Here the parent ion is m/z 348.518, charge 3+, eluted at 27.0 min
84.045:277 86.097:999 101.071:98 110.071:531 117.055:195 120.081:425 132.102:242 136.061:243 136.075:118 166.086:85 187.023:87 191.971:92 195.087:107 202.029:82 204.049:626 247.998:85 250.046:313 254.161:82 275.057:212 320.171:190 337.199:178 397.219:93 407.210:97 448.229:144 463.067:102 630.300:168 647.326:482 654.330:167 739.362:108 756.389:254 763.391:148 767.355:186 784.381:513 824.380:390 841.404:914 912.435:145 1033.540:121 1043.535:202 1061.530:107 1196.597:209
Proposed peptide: RYQAQHGAL (very strong, 99%)
Elemental formula: C45H70N16O13
Monoisotopic mass: 1042.5308 Da
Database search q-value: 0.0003
Protein: D site-binding protein (DBP, Q10586)
Protein's organism: Homo sapiens
Stretches of unproven order: R1-Y2, A4-Q5
Marked peaks: {"Q-NH3 immonium": 84.045, "L/I immonium": 86.097, "Q immonium": 101.071, "H immonium": 110.071, "y1": 132.102, "Y immonium": 136.075, "int. HG": 195.087, "b2": 320.171, "y4": 397.219, "b3": 448.229, "b5-NH3": 630.300, "b5": 647.326, "a6": 756.389, "b6-NH3": 767.355, "b6": 784.381, "b7-NH3": 824.380, "b7": 841.404, "b8": 912.435, "prec": 1043.535}

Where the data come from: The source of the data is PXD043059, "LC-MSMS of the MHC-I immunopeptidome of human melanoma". Sample species: Homo sapiens. Sample preparation did not include digestion with a protease. Mass spectrometer used: orbitrap.